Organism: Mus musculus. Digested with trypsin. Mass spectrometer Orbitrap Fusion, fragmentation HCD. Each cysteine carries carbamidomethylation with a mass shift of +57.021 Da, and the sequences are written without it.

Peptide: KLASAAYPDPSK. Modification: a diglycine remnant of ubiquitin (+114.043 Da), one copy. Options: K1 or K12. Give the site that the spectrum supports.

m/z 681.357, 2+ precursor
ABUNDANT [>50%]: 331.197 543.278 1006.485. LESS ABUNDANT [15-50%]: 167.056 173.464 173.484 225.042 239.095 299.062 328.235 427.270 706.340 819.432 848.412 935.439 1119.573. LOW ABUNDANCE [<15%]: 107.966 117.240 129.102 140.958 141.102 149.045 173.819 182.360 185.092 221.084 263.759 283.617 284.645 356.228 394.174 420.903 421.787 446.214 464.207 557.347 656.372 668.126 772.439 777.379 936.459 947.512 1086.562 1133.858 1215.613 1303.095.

Looking at y_3 at 331.197, y_5 at 543.278 and y_10 at 1006.485, the match is with K1, not with K12. It is on K1, making the peptide K[GG]LASAAYPDPSK.

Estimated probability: 99%
Annotated peaks: 129.102: y_1-H2O, 185.092: internal-PS, 328.235: a_2, 331.197: y_3, 356.228: b_2, 427.270: b_3, 543.278: y_5, 656.372: b_6, 706.340: y_6, 777.379: y_7, 819.432: b_7, 848.412: y_8, 935.439: y_9, 1006.485: y_10, 1119.573: y_11, 1215.613: b_11